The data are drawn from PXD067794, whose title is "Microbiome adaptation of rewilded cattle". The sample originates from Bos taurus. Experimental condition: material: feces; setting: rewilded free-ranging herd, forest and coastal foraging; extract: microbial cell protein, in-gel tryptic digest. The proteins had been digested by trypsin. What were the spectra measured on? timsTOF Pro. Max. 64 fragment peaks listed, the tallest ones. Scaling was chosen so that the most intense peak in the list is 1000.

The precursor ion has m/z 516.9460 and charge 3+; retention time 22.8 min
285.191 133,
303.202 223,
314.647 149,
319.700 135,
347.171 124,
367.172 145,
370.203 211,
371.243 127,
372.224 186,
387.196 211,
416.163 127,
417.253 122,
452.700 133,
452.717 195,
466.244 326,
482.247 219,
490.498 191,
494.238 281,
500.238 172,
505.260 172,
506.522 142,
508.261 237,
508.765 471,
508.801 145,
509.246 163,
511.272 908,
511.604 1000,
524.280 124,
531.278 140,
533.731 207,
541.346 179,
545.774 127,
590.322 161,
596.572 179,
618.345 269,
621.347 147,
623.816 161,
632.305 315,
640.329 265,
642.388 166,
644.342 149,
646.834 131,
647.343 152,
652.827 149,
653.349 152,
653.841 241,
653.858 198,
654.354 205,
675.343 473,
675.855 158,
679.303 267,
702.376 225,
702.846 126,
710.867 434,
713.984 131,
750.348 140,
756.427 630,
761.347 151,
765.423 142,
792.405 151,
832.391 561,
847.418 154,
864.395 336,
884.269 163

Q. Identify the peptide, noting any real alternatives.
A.
  KAAVYNHFISDGVK (98%)

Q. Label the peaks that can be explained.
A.
- y3, 303.202
- y5, 505.260
- y6, 618.345
- y7, 765.423
- y9^2, 508.765
- y12^2, 675.343
- y13^2, 710.867
- b6, 647.343
- b8^2, 466.244
- b11^2, 623.816
- y3-18, 285.191
- precursor-17^3, 511.272
- precursor-17^3 13C, 511.604

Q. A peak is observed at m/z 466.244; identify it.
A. The peak at m/z 466.244 comes from b8^2, that is, the first 8 residues (KAAVYNHF), charge 2+.

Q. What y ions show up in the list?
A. y3, y5, y6, y7, y9, y12 and y13.